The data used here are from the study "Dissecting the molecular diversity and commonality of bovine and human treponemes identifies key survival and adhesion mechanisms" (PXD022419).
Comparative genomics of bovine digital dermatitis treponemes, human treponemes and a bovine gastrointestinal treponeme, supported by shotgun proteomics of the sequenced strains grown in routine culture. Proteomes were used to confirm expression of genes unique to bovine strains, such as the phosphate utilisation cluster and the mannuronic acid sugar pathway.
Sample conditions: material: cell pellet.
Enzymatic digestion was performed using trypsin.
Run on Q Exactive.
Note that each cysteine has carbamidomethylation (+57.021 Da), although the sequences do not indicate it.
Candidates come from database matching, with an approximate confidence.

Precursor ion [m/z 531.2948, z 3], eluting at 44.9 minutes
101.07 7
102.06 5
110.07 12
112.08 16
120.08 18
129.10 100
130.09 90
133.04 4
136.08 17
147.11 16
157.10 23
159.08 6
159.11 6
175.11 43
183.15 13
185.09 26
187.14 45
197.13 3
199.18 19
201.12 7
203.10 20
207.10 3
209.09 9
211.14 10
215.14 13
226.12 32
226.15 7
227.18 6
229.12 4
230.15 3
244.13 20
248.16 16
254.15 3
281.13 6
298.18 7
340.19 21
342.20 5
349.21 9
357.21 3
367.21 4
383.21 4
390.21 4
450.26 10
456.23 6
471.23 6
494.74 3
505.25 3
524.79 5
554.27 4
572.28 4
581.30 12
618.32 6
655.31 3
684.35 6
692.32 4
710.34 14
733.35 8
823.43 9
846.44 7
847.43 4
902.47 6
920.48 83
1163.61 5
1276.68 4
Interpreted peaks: 147.11 = y(1) | 248.16 = y(2) | 349.21 = y(3) | 175.11 = y(3)^2+ | 450.26 = y(4) | 581.30 = y(5) | 710.34 = y(6) | 823.43 = y(7) | 920.48 = y(8) | 524.79 = y(9)^2+ | 1163.61 = y(10) | 1276.68 = y(11) | 203.10 = b(2) | 129.10 = y(1)-18 | 130.09 = y(1)-17 | 230.15 = y(2)-18 | 692.32 = y(6)-18 | 902.47 = y(8)-18 | 185.09 = b(2)-18 | 298.18 = b(3)-18 | 183.15 = int(PL-28) | 187.14 = int(TL-28) | 197.13 = int(TL-18) | 199.18 = int(LL-28) | 201.12 = int(LD-28) | 211.14 = int(PL) | 215.14 = int(TL) | 226.15 = int(KP) | 227.18 = int(LL) | 229.12 = int(LD) | 244.13 = int(DK) | 340.19 = int(PLE) | 342.20 = int(LLD) | 357.21 = int(LDK) | 471.23 = int(PLEM) | 572.28 = int(PLEMT) | 102.06 = imm. E
Leading candidate: TTLLDKPLEMTTTK, 99%
Modifications: none; Precursor mass error: +5.5 ppm; Share of listed intensity explained: 75%; Bonds covered: 12 of 13; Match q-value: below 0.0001; Residues the ladder does not order: none